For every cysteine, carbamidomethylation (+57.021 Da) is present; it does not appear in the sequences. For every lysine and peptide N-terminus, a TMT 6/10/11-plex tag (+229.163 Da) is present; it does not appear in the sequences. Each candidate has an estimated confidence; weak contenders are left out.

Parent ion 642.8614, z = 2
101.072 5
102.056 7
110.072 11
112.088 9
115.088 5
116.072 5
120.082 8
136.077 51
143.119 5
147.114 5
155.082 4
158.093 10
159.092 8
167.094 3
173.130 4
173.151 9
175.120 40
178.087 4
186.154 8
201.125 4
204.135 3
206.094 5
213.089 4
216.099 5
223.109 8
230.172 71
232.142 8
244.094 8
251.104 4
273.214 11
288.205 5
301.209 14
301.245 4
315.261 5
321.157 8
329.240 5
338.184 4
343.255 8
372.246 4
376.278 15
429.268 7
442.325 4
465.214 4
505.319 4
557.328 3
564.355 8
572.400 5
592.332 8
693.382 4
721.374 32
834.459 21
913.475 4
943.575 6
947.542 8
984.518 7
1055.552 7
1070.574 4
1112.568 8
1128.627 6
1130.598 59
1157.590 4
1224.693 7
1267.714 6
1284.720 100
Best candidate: AAGYELLYR, 99%
Modifications: only the fixed ones | Monoisotopic mass: 1283.7077 Da | Error: +0.4 ppm | From protein: Intracellular poly(3-hydroxybutyrate) depolymerase (phaZ1, Q0KCI0) | Termini: one end was not made by the enzyme | Order not fixed by the main ion series: none
Annotation:
101.072 5 ?
102.056 7 imm E
110.072 11 ?
112.088 9 imm R-NH3
115.088 5 ?
116.072 5 ?
120.082 8 ?
136.077 51 imm Y
143.119 5 ?
147.114 5 ?
155.082 4 ?
158.093 10 y1-NH3+
159.092 8 ?
167.094 3 ?
173.130 4 ?
173.151 9 ?
175.120 40 y1+
178.087 4 ?
186.154 8 ?
201.125 4 ?
204.135 3 ?
206.094 5 ?
213.089 4 ?
216.099 5 ?
223.109 8 ?
230.172 71 cleaved tag
232.142 8 ?
244.094 8 ?
251.104 4 ?
273.214 11 a1+
288.205 5 ?
301.209 14 b1+
301.245 4 ?
315.261 5 ?
321.157 8 y2-NH3+
329.240 5 ?
338.184 4 y2+
343.255 8 ?
372.246 4 b2+
376.278 15 ?
429.268 7 b3+
442.325 4 ?
465.214 4 ?
505.319 4 ?
557.328 3 ?
564.355 8 y4+
572.400 5 ?
592.332 8 b4+
693.382 4 a5+
721.374 32 b5+
834.459 21 b6+
913.475 4 y7+
943.575 6 ?
947.542 8 b7+
984.518 7 y8+
1055.552 7 ?
1070.574 4 ?
1112.568 8 ?
1128.627 6 ?
1130.598 59 ?
1157.590 4 ?
1224.693 7 ?
1267.714 6 ?
1284.720 100 p+

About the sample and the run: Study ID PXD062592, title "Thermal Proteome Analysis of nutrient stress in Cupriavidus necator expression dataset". Sample: Cupriavidus necator H16. Sample conditions: strain: H16; material: cells. Digestion was done with trypsin. Spectra from Q Exactive. Peaks come from MaxQuant's processed lists, in which most multiply charged fragments are given as 1+.